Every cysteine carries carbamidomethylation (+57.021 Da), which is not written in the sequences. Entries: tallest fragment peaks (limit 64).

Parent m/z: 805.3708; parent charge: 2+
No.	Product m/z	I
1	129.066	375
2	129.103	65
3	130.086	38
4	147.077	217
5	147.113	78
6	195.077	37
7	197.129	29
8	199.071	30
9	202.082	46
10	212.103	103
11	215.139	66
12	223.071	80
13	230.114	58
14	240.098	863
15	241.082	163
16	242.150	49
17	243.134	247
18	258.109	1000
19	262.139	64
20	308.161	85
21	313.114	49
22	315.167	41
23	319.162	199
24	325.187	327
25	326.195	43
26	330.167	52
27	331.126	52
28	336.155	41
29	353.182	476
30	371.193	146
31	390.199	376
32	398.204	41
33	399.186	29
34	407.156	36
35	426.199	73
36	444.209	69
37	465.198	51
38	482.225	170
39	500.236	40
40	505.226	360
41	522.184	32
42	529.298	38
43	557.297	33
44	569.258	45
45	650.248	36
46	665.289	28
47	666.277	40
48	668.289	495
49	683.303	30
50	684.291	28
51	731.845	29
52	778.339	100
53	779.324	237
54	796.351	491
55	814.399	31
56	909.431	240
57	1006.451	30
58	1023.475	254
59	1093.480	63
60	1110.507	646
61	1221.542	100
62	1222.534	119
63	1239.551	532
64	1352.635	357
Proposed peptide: EQIESNIQYDAGDK
Posterior probability: 99%
Precursor error: +0.2 ppm | Intensity explained: 87% | Bond coverage: 12 of 13 | Source protein: Glutamine--fructose-6-phosphate aminotransferase [isomerizing] (glmS, Q7NA97) | Protein positions: 233-246 | Protein's organism: Photorhabdus laumondii | Order not shown by the fragments: E1-Q2
Marked peaks: 129.066 (AG internal); 129.103 (y1-H2O); 130.086 (y1-NH3); 147.113 (y1); 202.082 (SN internal); 215.139 (IE-CO internal); 230.114 (a2); 240.098 (b2-H2O); 241.082 (b2-NH3); 242.150 (QI internal); 243.134 (IE internal); 258.109 (b2); 262.139 (y2); 313.114 (ESN-H2O internal); 315.167 (SNI internal); 319.162 (y3); 330.167 (IES internal); 331.126 (ESN internal); 353.182 (b3-H2O); 371.193 (b3); 390.199 (y4); 407.156 (QYD internal); 444.209 (IESN internal); 482.225 (b4-H2O); 500.236 (b4); 505.226 (y5); 569.258 (b5-H2O); 668.289 (y6); 683.303 (b6-H2O); 684.291 (b6-NH3); 731.845 (y13-H2O++); 778.339 (y7-H2O); 779.324 (y7-NH3); 796.351 (y7); 814.399 (b7); 909.431 (y8); 1006.451 (y9-NH3); 1023.475 (y9); 1093.480 (y10-NH3); 1110.507 (y10); 1221.542 (y11-H2O); 1222.534 (y11-NH3); 1239.551 (y11); 1352.635 (y12)

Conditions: The sample derives from Photorhabdus laumondii. Digestion of the proteins employed trypsin. Instrument used: Q Exactive.